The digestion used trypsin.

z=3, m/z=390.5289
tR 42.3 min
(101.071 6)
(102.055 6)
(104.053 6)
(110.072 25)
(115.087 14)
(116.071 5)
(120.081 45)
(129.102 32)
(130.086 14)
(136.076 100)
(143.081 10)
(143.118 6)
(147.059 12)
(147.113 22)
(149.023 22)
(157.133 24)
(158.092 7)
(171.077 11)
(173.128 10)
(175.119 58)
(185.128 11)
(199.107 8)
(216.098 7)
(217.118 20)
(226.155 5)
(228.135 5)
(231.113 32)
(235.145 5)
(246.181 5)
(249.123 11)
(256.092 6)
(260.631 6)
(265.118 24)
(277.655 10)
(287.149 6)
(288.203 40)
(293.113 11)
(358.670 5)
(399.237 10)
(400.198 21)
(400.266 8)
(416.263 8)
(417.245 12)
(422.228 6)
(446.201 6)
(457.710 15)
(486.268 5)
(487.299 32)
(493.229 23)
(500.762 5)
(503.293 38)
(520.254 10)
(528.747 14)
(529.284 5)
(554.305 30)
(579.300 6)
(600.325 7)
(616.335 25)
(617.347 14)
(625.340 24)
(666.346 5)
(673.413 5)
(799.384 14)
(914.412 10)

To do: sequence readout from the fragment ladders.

Charge 3+ and m/z 390.5289 put the neutral mass of the precursor at 1168.565 Da.

y ladder (C-terminus first), start = water + proton (19.018):
y1 175.119: +156.101 = R
y2 288.203: +113.084 = L/I
y3 417.245: +129.042 = E
y4 554.305: +137.060 = H
y5 625.340: +71.035 = A
y? 799.384: +174.044 = a gap of unknown composition
y? 914.412: +115.028 = D
Step from the last y ion to MH+: 255.16 = possibly R + V

What the steps support is {255.16}D{174.044}AHELR; they leave the rest open. Any L could be I.

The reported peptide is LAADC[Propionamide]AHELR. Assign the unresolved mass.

- LAA: calculated 255.158, observed 255.16
- C[Propionamide]: calculated 174.046, observed 174.044
The peptide's calculated mass is 1168.566 Da.

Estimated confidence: 90%
Annotated peaks:
y1+	175.119
y2+	288.203
y3+	417.245
y4+	554.305
y4++	277.655
y5+	625.340
y6+	799.384
y6++	400.198
y7+	914.412
y7++	457.710
y8++	493.229
y9++	528.747
b2+	185.128
y1-NH3+	158.092
y3-H2O+	399.237
a2+	157.133
imm(E)	102.055
imm(H)	110.072